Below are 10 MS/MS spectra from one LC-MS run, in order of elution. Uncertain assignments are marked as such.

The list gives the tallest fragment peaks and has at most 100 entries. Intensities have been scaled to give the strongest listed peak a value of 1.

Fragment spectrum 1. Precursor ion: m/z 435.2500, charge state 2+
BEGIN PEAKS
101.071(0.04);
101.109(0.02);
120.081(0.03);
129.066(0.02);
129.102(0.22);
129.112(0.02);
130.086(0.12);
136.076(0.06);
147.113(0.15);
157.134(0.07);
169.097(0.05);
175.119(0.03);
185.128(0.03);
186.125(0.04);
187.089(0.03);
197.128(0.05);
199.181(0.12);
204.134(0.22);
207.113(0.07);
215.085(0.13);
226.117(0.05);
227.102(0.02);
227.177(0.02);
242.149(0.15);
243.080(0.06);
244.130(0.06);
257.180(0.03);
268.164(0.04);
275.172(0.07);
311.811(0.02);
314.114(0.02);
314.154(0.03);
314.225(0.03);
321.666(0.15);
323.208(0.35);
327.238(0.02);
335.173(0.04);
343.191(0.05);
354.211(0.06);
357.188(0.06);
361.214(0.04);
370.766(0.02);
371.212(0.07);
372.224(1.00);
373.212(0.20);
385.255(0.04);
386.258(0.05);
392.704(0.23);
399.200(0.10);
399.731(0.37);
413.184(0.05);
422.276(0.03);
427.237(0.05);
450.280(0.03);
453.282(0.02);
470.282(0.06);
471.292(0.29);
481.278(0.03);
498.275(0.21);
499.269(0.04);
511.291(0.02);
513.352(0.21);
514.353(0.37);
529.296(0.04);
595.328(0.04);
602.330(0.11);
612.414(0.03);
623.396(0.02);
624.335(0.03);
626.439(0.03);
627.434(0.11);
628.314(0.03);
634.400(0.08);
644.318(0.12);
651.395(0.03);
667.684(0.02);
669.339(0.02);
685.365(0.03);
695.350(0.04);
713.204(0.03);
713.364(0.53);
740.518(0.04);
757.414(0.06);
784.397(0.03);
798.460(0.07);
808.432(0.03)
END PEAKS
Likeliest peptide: ALT[Dehydrated]MVPAGK (0.90)
PTMs: dehydration on T3
Chemical formula: C39H68N10O10S
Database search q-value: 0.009
Protein's organism: Akkermansia muciniphila
Fragment ions: y1 at 147.113 | y2 at 204.134 | y3 at 275.172 | y4 at 372.224 | y5 at 471.292 | y6 at 602.330 | y7 at 685.365 | y7(2+) at 343.191 | y8 at 798.460 | y8(2+) at 399.731 | b2 at 185.128 | b3 at 268.164 | b4 at 399.200 | b5 at 498.275 | b6 at 595.328 | y1-H2O at 129.102 | y1-NH3 at 130.086 | y2-H2O at 186.125 | y4-H2O at 354.211 | a2 at 157.134 | a4 at 371.212 | a5 at 470.282 | int. PAG at 226.117 | int. T[Dehydrated]MV at 314.154 | int. LT[Dehydrated]MV at 427.237 | imm. K at 101.109

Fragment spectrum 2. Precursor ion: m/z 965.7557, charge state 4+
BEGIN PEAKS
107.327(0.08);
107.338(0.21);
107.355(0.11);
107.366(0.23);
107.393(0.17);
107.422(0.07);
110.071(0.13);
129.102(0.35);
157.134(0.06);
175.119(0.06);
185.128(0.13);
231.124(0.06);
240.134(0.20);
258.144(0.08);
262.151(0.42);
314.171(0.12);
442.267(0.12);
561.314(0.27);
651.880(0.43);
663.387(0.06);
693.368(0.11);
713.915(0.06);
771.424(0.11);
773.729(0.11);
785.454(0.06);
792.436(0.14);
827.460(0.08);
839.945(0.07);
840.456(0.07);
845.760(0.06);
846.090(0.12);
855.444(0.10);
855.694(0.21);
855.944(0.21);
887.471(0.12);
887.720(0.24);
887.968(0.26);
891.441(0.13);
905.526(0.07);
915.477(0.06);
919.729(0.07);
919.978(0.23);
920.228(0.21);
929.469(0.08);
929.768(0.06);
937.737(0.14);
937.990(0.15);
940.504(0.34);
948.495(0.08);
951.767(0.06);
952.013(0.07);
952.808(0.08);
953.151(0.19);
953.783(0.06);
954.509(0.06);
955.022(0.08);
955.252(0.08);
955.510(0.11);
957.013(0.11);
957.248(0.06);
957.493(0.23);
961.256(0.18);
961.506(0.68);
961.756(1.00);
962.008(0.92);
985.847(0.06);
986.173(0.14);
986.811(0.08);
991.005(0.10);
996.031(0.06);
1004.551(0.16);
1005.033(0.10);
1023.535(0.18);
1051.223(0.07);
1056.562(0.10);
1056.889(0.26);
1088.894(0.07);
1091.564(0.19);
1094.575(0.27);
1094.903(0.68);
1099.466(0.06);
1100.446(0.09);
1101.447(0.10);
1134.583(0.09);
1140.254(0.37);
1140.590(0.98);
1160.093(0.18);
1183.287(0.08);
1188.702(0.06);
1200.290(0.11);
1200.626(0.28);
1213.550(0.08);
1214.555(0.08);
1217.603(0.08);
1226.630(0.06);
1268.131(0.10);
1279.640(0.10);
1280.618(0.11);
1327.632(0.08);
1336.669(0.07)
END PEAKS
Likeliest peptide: LAEKHNVLVALHTDHC[Propionamide]QPEHVDTFLRPLIAESR (0.90)
PTMs: propionamide on C16
Chemical formula: C170H271N51O50S
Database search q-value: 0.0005
Protein's organism: Akkermansia muciniphila
Fragment ions: y1 at 175.119 | y2 at 262.151 | y7 at 785.454 | y11(2+) at 651.880 | y14(2+) at 827.460 | y16(2+) at 940.504 | y17(2+) at 1004.551 | y18(2+) at 1091.564 | y19(2+) at 1160.093 | y19(3+) at 773.729 | y20(2+) at 1217.603 | y21(2+) at 1268.131 | y21(3+) at 845.760 | y22(2+) at 1336.669 | y22(3+) at 891.441 | y24(3+) at 952.808 | y25(3+) at 985.847 | y26(3+) at 1023.535 | y27(3+) at 1056.562 | y28(3+) at 1094.575 | y29(3+) at 1140.254 | y30(4+) at 887.471 | y31(4+) at 919.729 | b2 at 185.128 | b3 at 314.171 | b4 at 442.267 | b6 at 693.368 | b7 at 792.436 | b8 at 905.526 | b11 at 1188.702 | b12(2+) at 663.387 | b13(2+) at 713.915 | b14(2+) at 771.424 | b15(2+) at 839.945 | b17(2+) at 991.005 | b22(2+) at 1279.640 | b31(3+) at 1200.290 | y17-NH3(2+) at 996.031 | y22-H2O(2+) at 1327.632 | b5-H2O at 561.314 | a2 at 157.134 | parent-H2O(4+) at 961.256 | parent-NH3(4+) at 961.506 | imm. H at 110.071 | y21(3+)+i at 846.090 | y30(4+)+i at 887.720 | y30(4+)+2i at 887.968 | y31(4+)+i at 919.978 | y31(4+)+2i at 920.228 | parent-NH3(4+)+i at 961.756 | parent-NH3(4+)+2i at 962.008 | y25(3+)+i at 986.173 | y27(3+)+i at 1056.889 | y28(3+)+i at 1094.903 | y29(3+)+i at 1140.590 | b31(3+)+i at 1200.626

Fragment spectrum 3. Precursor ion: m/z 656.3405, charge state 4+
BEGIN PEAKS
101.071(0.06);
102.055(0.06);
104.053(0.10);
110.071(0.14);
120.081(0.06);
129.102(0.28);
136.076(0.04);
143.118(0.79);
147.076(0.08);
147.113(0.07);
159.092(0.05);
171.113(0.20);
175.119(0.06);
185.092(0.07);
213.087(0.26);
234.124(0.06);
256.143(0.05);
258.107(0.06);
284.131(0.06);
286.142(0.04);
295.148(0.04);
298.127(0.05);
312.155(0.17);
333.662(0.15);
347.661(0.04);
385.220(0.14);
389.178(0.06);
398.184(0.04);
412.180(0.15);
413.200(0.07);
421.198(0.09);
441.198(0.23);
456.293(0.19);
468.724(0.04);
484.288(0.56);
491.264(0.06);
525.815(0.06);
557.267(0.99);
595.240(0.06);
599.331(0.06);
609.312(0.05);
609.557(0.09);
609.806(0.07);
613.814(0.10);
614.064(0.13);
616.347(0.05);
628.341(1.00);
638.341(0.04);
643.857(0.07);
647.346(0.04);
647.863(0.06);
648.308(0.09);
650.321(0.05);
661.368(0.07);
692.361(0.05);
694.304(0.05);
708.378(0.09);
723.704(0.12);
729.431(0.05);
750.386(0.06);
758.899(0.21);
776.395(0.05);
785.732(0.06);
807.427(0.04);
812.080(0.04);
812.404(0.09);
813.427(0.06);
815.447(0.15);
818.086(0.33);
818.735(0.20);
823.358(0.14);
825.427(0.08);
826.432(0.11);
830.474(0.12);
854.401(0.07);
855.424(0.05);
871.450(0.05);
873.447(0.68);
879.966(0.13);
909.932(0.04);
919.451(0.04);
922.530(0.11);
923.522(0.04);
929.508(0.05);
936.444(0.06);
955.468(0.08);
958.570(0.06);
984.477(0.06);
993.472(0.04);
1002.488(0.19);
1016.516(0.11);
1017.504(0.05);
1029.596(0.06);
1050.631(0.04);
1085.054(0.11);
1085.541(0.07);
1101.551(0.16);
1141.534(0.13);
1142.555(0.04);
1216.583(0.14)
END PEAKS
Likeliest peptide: GLPWHC[Propionamide]VELTEEQAKTLKVNQQ (0.65)
Fragment ions: y1 at 147.076 | y3 at 389.178 | y5 at 616.347 | y6 at 729.431 | y7 at 830.474 | y8 at 958.570 | y9 at 1029.596 | y11(2+) at 643.857 | y12(2+) at 708.378 | y13(2+) at 758.899 | y14(2+) at 815.447 | y15(2+) at 879.966 | y16(2+) at 929.508 | y17(2+) at 1016.516 | y18(2+) at 1085.054 | y18(3+) at 723.704 | y19(3+) at 785.732 | y20(3+) at 818.086 | y20(4+) at 613.814 | b2 at 171.113 | b8 at 993.472 | y2-NH3 at 258.107 | y13-NH3(2+) at 750.386 | y15-NH3(2+) at 871.450 | a2 at 143.118 | int. PWH at 421.198 | int. PWHC[Propionamide]VE at 823.358 | imm. Q at 101.071 | imm. E at 102.055 | imm. H at 110.071 | imm. W at 159.092 | y20(4+)+i at 614.064

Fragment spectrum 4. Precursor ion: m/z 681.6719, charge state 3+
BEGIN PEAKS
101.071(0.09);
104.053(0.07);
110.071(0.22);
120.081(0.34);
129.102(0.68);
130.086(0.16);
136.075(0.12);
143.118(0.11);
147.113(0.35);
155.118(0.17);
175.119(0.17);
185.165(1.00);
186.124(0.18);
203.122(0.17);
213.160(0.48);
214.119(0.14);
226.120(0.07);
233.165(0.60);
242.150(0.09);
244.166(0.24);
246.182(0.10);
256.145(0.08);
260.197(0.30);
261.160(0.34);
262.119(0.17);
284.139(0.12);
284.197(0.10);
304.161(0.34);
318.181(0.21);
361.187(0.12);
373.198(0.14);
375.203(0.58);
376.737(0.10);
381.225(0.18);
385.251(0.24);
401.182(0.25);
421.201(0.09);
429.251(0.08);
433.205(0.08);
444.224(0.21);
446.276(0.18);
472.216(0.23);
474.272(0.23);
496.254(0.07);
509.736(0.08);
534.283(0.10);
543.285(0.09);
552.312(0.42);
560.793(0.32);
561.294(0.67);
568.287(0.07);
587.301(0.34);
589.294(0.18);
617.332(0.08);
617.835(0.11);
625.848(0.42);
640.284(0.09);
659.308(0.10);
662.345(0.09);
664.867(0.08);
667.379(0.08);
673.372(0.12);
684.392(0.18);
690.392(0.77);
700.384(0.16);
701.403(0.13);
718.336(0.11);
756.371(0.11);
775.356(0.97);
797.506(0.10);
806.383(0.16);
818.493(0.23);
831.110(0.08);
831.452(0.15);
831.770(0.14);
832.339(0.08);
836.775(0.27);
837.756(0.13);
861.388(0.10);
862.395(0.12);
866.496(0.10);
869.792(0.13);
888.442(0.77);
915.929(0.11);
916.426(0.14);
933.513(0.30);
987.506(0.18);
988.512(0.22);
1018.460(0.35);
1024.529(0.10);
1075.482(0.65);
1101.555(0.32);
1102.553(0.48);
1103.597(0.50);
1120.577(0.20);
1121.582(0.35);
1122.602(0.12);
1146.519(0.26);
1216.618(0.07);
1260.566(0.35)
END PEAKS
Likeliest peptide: IVAVN[Ammonia-loss]GFVNAGPDFYDHPK (0.65)
Fragment ions: y1 at 147.113 | y2 at 244.166 | y3 at 381.225 | y4 at 496.254 | y5 at 659.308 | y6 at 806.383 | y8 at 1018.460 | y8(2+) at 509.736 | y9 at 1075.482 | y10 at 1146.519 | y11 at 1260.566 | y17(2+) at 915.929 | b2 at 213.160 | b3 at 284.197 | b12 at 1122.602 | y1-H2O at 129.102 | y1-NH3 at 130.086 | a2 at 185.165 | int. AGP at 226.120 | int. FVN at 361.187 | int. VN[Ammonia-loss]GF at 401.182 | imm. H at 110.071 | imm. F at 120.081 | imm. Y at 136.075 | y17(2+)+i at 916.426

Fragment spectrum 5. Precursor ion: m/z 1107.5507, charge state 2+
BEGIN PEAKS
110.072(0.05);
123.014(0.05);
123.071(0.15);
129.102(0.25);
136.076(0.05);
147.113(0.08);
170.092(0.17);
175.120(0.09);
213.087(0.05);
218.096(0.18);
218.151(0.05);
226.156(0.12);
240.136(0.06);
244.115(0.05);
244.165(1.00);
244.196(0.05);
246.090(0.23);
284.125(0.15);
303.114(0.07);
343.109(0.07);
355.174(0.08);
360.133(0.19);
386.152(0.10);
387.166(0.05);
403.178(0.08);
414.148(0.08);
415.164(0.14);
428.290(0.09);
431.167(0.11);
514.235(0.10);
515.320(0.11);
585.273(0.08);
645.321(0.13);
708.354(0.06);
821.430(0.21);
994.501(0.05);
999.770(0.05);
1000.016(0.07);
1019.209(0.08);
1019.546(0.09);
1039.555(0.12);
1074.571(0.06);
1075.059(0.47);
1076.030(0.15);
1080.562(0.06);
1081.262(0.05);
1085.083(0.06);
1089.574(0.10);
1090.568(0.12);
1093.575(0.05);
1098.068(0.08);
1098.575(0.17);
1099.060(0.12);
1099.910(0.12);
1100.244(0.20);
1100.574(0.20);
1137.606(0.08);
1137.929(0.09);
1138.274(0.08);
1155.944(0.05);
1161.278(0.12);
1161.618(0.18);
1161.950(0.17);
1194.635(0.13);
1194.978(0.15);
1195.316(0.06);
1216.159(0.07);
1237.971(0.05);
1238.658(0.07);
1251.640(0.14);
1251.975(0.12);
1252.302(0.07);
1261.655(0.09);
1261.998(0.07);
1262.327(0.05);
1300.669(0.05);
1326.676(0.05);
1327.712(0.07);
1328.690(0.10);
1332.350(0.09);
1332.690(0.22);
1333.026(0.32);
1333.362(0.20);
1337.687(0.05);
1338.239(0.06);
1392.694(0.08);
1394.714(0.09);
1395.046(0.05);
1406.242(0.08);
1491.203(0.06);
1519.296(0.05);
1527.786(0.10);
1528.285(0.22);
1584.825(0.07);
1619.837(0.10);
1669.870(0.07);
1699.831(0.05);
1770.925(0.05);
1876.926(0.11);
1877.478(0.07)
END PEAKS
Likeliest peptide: GRTMYVIPFCM[Oxidation]GPLDSPLAK as its M+2 isotope (0.70)
Fragment ions: y1 at 147.113 | y2 at 218.151 | y4 at 428.290 | y5 at 515.320 | b6 at 708.354 | b7 at 821.430 | y1-H2O at 129.102 | imm. Y at 136.076

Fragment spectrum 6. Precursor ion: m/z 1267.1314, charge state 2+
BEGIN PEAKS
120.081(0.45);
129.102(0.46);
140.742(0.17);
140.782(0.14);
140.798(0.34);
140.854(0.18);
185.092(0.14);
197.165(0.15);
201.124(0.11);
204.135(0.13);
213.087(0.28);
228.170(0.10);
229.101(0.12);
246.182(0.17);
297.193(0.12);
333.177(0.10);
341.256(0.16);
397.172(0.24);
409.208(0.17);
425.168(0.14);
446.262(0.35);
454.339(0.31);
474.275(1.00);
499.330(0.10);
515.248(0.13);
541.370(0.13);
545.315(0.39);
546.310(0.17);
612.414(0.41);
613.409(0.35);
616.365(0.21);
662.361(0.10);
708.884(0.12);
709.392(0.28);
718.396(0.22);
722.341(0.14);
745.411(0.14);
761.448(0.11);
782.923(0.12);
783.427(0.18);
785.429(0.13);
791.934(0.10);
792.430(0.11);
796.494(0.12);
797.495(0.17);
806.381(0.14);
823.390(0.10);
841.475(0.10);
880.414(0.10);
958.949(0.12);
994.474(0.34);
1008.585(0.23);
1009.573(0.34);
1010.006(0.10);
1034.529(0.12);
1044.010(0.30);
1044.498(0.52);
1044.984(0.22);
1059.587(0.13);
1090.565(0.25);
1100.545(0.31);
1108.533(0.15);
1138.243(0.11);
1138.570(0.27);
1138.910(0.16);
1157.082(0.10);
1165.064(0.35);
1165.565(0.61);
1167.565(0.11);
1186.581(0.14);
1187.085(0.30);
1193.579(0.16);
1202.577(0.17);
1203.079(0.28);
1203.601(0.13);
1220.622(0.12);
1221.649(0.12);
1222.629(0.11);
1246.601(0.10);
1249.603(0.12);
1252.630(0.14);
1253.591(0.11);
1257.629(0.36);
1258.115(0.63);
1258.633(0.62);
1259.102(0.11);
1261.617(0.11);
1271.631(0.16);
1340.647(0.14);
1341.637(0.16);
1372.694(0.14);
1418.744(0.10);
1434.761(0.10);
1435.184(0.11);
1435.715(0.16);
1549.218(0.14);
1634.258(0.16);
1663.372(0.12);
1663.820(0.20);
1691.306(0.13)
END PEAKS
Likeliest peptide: KAEGEGMEMVGRGEAAAIEAVLEGK as its M+1 isotope (0.80)
Fragment ions: y2 at 204.135 | y3 at 333.177 | y4 at 446.262 | y6 at 616.365 | y7 at 745.411 | y16(2+) at 785.429 | y24(2+) at 1202.577 | b5 at 515.248 | b19(2+) at 958.949 | b20(2+) at 994.474 | b21(2+) at 1044.010 | b22(2+) at 1100.545 | b23(2+) at 1165.064 | b24(2+) at 1193.579 | y1-H2O at 129.102 | y8-NH3 at 841.475 | parent-H2O(2+) at 1257.629 | parent-NH3(2+) at 1258.115 | b23(2+)+i at 1165.565 | y24(2+)+i at 1203.079

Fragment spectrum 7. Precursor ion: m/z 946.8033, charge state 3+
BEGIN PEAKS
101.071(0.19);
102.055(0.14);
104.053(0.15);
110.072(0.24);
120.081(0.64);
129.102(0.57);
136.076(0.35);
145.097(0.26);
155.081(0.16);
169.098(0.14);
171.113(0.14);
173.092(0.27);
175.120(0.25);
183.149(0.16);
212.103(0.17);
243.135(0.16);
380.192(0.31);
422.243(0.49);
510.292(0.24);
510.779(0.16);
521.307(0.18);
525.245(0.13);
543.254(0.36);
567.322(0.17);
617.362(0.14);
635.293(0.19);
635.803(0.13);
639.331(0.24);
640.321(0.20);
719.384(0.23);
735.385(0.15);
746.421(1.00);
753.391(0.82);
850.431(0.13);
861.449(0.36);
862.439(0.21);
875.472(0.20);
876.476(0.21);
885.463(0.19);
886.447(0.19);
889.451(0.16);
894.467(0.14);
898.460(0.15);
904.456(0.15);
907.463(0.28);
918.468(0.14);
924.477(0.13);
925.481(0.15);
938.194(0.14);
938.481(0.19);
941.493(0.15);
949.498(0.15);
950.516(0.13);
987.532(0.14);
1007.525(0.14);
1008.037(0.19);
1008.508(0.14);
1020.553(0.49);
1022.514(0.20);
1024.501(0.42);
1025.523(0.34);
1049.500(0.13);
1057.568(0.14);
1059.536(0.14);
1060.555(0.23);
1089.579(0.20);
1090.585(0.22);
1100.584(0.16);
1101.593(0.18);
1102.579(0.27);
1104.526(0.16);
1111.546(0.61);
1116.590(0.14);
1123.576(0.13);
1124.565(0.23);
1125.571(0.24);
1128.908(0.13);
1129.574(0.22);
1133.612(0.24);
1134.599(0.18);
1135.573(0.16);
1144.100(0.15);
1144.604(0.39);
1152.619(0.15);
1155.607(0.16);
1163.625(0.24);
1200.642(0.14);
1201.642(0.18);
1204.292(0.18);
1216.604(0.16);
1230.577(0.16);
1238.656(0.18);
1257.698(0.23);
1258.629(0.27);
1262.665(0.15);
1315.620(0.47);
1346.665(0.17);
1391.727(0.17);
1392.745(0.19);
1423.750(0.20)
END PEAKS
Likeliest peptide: EHLYPIPGLLEEMGFSYDPQVGAFK as its M+1 isotope (0.98)
PTMs: none
Chemical formula: C133H193N29O38S
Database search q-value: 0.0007
Protein's organism: Akkermansia muciniphila
Fragment ions: y4 at 422.243 | y5 at 521.307 | y7 at 746.421 | y8 at 861.449 | y9 at 1024.501 | y10 at 1111.546 | y11 at 1258.629 | y12 at 1315.620 | b3 at 380.192 | b4 at 543.254 | b5 at 640.321 | b6 at 753.391 | b7 at 850.431 | b8 at 907.463 | b9 at 1020.553 | b9(2+) at 510.779 | b10(2+) at 567.322 | b11 at 1262.665 | b12 at 1391.727 | y1-H2O at 129.102 | b4-H2O at 525.245 | b6-H2O at 735.385 | b8-H2O at 889.451 | a1 at 102.055 | int. PGLLE at 510.292 | int. PGLLEE at 639.331 | imm. Q at 101.071 | imm. M at 104.053 | imm. H at 110.072 | imm. F at 120.081 | imm. Y at 136.076

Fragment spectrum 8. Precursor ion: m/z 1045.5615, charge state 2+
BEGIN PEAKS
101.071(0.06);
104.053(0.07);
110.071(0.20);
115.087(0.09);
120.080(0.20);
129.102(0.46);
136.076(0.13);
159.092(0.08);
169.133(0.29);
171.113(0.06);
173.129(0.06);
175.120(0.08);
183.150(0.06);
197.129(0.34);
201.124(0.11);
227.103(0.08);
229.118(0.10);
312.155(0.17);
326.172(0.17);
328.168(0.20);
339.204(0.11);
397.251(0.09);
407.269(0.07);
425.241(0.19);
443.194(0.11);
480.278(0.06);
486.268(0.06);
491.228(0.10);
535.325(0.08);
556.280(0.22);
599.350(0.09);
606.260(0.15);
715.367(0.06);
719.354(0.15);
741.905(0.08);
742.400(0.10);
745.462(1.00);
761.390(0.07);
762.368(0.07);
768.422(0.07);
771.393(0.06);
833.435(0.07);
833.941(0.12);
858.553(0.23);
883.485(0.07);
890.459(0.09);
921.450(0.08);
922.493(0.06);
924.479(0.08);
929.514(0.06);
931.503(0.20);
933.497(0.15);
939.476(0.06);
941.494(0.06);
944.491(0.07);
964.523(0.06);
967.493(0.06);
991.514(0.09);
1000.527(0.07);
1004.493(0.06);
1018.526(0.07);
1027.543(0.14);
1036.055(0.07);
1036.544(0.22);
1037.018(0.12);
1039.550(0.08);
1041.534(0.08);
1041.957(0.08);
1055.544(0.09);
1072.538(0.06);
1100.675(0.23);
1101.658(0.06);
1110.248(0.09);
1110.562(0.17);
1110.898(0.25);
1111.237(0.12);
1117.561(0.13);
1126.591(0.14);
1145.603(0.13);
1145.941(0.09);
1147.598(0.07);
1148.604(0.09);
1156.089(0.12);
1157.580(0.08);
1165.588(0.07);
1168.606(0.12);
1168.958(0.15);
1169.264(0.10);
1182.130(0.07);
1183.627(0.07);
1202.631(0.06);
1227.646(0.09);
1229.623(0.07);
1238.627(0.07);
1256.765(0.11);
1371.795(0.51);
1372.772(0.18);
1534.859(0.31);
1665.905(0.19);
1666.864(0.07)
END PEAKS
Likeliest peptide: IDPVMYN[Deamidated]GVEIIPLQFLK (0.99)
PTMs: deamidation on N7
Chemical formula: C99H156N20O27S
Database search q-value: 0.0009
Protein's organism: Akkermansia muciniphila
Fragment ions: y3 at 407.269 | y4 at 535.325 | y6 at 745.462 | y7 at 858.553 | y9 at 1100.675 | y11 at 1256.765 | y12 at 1371.795 | y13 at 1534.859 | y14 at 1665.905 | y16(2+) at 931.503 | b2 at 229.118 | b3 at 326.172 | b4 at 425.241 | b5 at 556.280 | b6 at 719.354 | y1-H2O at 129.102 | b15-NH3 at 1666.864 | a2 at 201.124 | int. DPV at 312.155 | int. PVM at 328.168 | int. PLQ at 339.204 | int. DPVM at 443.194 | int. PVMYN[Deamidated] at 606.260 | imm. Q at 101.071 | imm. M at 104.053 | imm. F at 120.080 | imm. Y at 136.076

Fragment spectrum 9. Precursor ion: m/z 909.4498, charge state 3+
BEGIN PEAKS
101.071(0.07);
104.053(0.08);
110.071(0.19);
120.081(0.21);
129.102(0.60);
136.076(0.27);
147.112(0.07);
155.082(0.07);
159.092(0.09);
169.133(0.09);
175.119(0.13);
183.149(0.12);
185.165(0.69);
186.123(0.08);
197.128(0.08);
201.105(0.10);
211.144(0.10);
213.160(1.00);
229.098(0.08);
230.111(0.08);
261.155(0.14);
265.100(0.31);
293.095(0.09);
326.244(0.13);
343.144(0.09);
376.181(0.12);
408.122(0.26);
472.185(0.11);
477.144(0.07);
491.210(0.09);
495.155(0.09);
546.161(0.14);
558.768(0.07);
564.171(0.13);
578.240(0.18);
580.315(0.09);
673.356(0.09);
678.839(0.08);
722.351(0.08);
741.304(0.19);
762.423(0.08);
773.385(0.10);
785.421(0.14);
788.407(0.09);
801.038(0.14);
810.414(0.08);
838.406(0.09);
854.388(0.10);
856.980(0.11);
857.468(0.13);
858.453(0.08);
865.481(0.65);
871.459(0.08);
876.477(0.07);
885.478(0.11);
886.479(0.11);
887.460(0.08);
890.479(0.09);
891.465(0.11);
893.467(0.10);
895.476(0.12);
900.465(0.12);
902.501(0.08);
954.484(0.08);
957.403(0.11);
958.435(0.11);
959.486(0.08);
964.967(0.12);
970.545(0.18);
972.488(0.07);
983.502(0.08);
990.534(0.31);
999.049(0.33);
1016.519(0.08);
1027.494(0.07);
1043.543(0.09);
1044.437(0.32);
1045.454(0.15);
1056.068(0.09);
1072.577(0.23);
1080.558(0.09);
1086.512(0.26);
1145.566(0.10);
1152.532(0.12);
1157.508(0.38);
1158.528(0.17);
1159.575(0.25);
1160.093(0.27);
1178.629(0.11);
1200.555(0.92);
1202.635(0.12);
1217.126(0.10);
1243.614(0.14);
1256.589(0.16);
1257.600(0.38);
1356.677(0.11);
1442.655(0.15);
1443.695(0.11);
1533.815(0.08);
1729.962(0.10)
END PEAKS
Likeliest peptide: LVIPMNEGPFGKWVISCIYSDDGGK as its M+1 isotope (0.80); LVIPMN[Deamidated]EGPFGKWVISCIYSDDGGK (0.05)
A deamidated peptide is hard to tell from a heavier isotope of the unmodified one.
Protein's organism: Akkermansia muciniphila
Fragment ions under the best match: y1 at 147.112 | y3 at 261.155 | y4 at 376.181 | y5 at 491.210 | y6 at 578.240 | y7 at 741.304 | y8 at 854.388 | y9 at 957.403 | y10 at 1044.437 | y11 at 1157.508 | y12 at 1256.589 | y13 at 1442.655 | y18(2+) at 964.967 | y20(2+) at 1086.512 | y22(2+) at 1200.555 | b2 at 213.160 | b3 at 326.244 | y1-H2O at 129.102 | y2-H2O at 186.123 | b10-H2O at 1080.558 | a2 at 185.165 | int. PMN at 343.144 | int. PMNE at 472.185 | imm. M at 104.053 | imm. F at 120.081 | imm. Y at 136.076 | imm. W at 159.092 | y12+i at 1257.600

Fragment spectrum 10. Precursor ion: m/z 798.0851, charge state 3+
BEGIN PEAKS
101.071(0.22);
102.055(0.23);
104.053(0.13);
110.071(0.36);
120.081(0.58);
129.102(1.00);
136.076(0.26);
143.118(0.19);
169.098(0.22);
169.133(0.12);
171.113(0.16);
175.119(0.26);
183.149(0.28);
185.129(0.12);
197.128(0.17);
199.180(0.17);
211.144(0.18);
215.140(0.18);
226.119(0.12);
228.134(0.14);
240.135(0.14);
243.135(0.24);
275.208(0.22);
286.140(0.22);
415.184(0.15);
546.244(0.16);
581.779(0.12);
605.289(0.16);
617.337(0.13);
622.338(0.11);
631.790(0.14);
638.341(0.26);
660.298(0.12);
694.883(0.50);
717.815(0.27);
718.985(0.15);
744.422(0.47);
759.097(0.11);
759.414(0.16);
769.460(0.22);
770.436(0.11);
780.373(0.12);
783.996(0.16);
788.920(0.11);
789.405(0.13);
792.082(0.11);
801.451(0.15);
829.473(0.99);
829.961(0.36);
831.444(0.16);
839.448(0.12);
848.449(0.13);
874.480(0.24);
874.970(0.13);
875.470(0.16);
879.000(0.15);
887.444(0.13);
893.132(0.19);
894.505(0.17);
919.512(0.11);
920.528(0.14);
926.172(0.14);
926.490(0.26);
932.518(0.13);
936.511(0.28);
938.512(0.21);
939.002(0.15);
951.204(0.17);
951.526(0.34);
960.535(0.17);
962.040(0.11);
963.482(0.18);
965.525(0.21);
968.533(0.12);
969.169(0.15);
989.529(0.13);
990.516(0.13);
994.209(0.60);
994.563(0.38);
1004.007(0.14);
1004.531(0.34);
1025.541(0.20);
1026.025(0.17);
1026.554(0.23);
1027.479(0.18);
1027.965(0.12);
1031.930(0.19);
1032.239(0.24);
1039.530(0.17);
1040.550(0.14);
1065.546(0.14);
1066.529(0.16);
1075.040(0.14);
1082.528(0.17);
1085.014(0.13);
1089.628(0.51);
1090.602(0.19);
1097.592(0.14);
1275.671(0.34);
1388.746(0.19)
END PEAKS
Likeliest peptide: not identified

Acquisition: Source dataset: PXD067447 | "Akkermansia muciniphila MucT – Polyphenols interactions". Sample species: Akkermansia muciniphila ATCC BAA-835. Peptides were produced with trypsin as the protease. Acquisition details: instrument Orbitrap Exploris 480, fragmentation HCD.